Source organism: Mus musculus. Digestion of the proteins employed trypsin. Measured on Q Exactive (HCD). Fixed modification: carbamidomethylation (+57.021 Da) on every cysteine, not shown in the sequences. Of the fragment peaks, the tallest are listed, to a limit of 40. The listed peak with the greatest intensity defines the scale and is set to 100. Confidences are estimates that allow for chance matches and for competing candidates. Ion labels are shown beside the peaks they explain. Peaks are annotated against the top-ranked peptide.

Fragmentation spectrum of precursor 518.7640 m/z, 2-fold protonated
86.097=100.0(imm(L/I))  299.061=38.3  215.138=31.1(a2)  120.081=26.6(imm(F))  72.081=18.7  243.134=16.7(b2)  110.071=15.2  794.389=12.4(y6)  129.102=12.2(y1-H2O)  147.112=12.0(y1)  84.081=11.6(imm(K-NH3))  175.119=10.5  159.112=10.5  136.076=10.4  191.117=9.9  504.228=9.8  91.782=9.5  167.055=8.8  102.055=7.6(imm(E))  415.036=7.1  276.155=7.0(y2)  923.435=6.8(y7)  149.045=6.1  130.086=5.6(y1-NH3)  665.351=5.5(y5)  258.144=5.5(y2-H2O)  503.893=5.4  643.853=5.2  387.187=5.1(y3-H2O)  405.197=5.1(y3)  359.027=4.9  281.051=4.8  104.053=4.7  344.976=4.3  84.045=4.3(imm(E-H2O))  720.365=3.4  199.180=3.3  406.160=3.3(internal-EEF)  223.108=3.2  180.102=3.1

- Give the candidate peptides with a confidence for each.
  IEEFLEEK
Conf.: 99%

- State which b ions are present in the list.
  b2.

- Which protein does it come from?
  Chloride intracellular channel protein 6 (Clic6, Q8BHB9), residues 435 to 442.